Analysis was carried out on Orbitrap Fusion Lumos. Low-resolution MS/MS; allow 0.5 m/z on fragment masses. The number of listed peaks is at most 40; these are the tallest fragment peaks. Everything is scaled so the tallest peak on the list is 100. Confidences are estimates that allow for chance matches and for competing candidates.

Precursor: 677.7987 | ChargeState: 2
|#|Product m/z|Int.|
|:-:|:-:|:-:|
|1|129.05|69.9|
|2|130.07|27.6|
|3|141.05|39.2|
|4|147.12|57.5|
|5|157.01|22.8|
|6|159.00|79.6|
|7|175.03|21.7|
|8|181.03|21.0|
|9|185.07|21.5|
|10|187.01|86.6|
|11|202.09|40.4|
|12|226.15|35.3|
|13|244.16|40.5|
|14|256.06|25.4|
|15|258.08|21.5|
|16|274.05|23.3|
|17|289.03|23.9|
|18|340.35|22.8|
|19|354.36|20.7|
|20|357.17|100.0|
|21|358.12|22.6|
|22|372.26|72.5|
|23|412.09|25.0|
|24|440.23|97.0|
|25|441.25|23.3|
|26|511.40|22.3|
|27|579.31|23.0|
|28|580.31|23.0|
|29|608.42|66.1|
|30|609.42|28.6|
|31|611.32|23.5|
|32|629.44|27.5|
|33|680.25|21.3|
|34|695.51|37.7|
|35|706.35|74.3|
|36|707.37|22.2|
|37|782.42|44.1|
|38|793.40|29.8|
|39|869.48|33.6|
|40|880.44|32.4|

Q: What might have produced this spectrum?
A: {"GESNSSSPAT(ph)PIK": "90%", "GESNSSS(ph)PATPIK": "5%"}
The fragments leave the site open.

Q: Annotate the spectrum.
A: y1 147.12, y3 357.17, y6 706.35, y7 793.40, y8 880.44, b2 187.01, b3 274.05, y1-H2O 129.05, y4-H3PO4 440.23, y5-H3PO4 511.40, y6-H3PO4 608.42, y7-H3PO4 695.51, y8-H3PO4 782.42, y9-H3PO4 869.48, b3-H2O 256.06, a2 159.00, y3 13C 358.12, y4-H3PO4 13C 441.25, y6 13C 707.37

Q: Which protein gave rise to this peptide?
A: Golgin subfamily A member 3 (Golga3, P55937), residues 1382 to 1394.

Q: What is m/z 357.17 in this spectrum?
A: At m/z 357.17: y3, corresponding to the last 3 residues (PIK), charge 1+.

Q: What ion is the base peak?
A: You are looking at y3 at m/z 357.17, which corresponds to the last 3 residues (PIK), charge 1+.

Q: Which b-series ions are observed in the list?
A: b2 and b3.